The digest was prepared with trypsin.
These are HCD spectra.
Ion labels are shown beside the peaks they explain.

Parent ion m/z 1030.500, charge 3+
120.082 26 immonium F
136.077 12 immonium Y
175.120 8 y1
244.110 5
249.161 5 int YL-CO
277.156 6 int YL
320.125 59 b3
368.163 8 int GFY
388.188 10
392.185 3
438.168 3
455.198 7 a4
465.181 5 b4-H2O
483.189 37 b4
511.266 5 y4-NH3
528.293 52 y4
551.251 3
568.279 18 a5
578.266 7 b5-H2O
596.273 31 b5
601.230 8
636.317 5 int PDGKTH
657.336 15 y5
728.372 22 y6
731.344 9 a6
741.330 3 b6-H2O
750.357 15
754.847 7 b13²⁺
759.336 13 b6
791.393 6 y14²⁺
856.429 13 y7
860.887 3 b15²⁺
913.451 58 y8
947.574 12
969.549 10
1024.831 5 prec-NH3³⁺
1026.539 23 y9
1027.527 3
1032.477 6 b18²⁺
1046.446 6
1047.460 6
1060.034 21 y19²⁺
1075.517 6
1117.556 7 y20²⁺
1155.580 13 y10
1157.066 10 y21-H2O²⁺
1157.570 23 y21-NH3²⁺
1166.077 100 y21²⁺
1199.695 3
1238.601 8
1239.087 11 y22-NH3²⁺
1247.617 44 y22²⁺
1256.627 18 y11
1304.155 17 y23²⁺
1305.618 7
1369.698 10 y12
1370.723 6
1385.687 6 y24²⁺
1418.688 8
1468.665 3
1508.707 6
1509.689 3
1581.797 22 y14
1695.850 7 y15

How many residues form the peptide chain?
It has 27 residues.

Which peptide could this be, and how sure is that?
DGFYLYPDGKTHNPDLTELGQAEPQQR, probability 99%

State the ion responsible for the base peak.
The peak at m/z 1166.077 is y21²⁺: the last 21 residues (PDGKTHNPDLTELGQAEPQQR), charge 2+.